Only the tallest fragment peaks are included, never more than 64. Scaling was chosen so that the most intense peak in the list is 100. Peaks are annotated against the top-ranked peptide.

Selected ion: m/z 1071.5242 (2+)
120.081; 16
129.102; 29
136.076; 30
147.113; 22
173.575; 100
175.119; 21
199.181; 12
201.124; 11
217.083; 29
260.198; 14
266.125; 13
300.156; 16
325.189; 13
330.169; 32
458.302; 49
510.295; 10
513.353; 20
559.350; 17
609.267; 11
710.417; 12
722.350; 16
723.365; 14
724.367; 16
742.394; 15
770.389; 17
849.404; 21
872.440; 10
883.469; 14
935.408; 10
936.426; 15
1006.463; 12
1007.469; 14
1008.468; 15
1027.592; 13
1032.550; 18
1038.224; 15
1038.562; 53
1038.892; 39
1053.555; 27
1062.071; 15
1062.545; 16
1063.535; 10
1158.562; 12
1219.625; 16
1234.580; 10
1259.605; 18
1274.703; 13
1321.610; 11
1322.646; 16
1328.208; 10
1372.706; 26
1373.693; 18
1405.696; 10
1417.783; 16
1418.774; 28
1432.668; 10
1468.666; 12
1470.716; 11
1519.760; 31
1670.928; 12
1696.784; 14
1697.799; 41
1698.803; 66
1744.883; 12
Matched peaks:
* 147.113 = y1 +K
* 260.198 = y2 +L
* 510.295 = y4 +SY
* 710.417 = y6 +SL
* 1158.562 = y10
* 1259.605 = y11 +T
* 1519.760 = y13 +FL
* 300.156 = b3 +GEL
* 770.389 = b7
* 883.469 = b8 +L
* 1432.668 = b13
* 129.102 = y1-18
* 1053.555 = b10-18
* 742.394 = a7
* 1062.545 = p-18^2
* 120.081 = imm. F
* 136.076 = imm. Y
Possible peptides:
- GELVSHFLTSDMDSLSYLK | fairly confident
Elemental formula: C95H148N22O32S; Calculated mass: 2141.0351 Da; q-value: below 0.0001; Source protein: Transport and Golgi organization 2 homolog (Tango2, P54797); Taxon: Mus musculus; Precursor neutral mass: 2141.034 Da

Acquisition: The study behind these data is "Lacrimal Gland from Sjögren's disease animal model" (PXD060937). Sample: Mus musculus. Protein digestion was performed with trypsin. Tandem mass spectra were obtained on Orbitrap Fusion ETD by means of HCD fragmentation.